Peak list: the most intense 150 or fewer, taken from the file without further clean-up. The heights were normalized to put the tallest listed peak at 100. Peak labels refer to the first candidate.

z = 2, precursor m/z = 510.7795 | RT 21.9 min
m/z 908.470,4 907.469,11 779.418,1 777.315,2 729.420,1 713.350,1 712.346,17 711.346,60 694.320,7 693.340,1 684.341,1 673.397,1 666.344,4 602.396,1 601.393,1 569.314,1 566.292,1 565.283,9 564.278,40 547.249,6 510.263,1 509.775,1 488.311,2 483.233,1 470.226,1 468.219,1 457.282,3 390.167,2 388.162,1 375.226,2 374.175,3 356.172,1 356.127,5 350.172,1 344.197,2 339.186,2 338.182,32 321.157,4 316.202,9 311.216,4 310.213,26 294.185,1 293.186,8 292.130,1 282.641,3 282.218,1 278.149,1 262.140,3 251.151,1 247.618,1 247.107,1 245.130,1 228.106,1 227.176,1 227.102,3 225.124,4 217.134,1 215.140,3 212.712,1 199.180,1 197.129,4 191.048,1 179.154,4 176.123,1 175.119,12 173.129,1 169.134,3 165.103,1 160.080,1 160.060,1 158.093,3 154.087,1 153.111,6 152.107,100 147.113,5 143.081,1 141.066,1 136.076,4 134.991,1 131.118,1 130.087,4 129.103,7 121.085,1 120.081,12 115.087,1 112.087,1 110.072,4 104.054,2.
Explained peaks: 711.35: y5 | 564.28: y4 | 338.18: y2 | 310.21: b2 | 712.35: y5 M+1 | 175.12: y1 | 120.08: immonium F | 907.47: y6 | 316.20: internal K(cr)F-CO | 565.28: y4 M+1 | 293.19: b2-NH3 | 694.32: y5-NH3 | 547.25: y4-NH3 | 136.08: immonium Y | 666.34: b5-NH3 | 908.47: y6 M+1 | 321.16: y2-NH3 | 311.22: b2 M+1 | 282.64: y4^2+ | 457.28: b3 | 158.09: y1-NH3 | 227.10: internal PE | 390.17: internal PEY | 344.20: internal K(cr)F | 339.19: y2 M+1 | 217.13: internal FP-CO | 282.22: a2 | 713.35: y5 M+2 | 693.34: y5-H2O | 245.13: internal FP | 112.09: immonium R-NH3 | 121.09: immonium F M+1 | 228.11: internal PE M+1 | 176.12: y1 M+1
Candidate: LK(cr)FPEYR
Est. probability: 99%
Modifications: crotonylation on K2
Calculated monoisotopic mass: 1019.5440 Da
Protein: Formate dehydrogenase-O major subunit (fdoG, P32176)
Measured neutral mass: 1019.544 Da
Order not shown by the fragments: P4-E5

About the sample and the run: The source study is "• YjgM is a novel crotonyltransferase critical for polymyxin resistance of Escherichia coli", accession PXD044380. Source species: Escherichia coli. The sample: material: whole-cell protein; genotype: wild type; extract: crotonyl-lysine peptide enrichment. The proteins had been digested by trypsin. Peptides were fragmented with HCD and the spectra were recorded on Q Exactive.